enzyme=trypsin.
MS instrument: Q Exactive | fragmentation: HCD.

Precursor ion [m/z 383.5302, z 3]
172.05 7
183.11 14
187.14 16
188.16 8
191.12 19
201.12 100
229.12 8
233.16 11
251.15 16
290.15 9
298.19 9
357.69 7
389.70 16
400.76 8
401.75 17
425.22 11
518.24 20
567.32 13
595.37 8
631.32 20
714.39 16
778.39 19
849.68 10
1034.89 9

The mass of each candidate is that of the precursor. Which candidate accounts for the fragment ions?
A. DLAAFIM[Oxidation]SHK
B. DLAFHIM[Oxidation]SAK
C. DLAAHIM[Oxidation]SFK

Candidate A, DLAAFIM[Oxidation]SHK. Matched b and y fragment ions: 6 for A, 2 for B and 4 for C.

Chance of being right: 0.99
Peak annotations:
| m/z | ion |
|---|---|
| 518.24 | y4 |
| 631.32 | y5 |
| 389.70 | y6++ |
| 425.22 | y7++ |
| 229.12 | b2 |
| 778.39 | b7 |
| 714.39 | b7-CH4SO |
| 201.12 | a2 |
| 290.15 | internal-AAF |